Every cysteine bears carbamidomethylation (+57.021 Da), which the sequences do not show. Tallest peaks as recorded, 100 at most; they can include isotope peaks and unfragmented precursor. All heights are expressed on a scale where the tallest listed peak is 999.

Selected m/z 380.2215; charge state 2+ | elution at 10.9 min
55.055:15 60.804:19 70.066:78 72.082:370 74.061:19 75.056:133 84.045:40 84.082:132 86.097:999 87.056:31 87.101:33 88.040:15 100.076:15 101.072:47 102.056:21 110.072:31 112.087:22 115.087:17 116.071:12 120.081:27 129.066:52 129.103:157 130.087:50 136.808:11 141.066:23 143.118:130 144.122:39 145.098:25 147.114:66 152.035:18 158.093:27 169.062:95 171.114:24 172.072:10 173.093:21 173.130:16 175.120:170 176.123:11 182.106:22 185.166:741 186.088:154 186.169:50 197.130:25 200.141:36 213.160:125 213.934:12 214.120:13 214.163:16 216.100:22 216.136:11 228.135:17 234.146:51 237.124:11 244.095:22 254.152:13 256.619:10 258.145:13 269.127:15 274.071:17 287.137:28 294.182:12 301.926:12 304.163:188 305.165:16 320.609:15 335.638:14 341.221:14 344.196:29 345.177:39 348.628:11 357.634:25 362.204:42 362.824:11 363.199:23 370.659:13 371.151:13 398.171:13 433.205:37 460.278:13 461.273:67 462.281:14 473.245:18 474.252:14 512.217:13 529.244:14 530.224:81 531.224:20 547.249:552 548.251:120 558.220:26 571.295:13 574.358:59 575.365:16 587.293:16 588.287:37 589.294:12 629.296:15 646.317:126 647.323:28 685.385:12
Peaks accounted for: imm L/I at 86.10 | imm V at 72.08 | y1-H2O at 129.10 | b2 at 186.09 | imm K-NH3 at 84.08 | b2-NH3 at 169.06 | y4 at 461.27 | y1 at 147.11 | y5 at 574.36 | y2 at 234.15 | y1-NH3 at 130.09 | imm Q at 101.07 | y3 at 362.20 | imm Q-NH3 at 84.05 | y3-NH3 at 345.18 | imm L/I M+1 at 87.10 | y3-H2O at 344.20 | a2 at 158.09 | y5 M+1 at 575.37 | int. QIV at 341.22 | y4 M+1 at 462.28 | y6-NH3 at 685.39 | y2-H2O at 216.14
Call: GQIVQSK
Confidence: confident
Species: Homo sapiens
Residues whose order the peaks leave open: G1-Q2

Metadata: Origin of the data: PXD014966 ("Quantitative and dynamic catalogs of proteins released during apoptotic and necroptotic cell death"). The sample comes from Homo sapiens. The sample: treatment: vehicle (DMSO); time: 7 h; method: label-free. Protease: trypsin. Peptide fragmentation: HCD.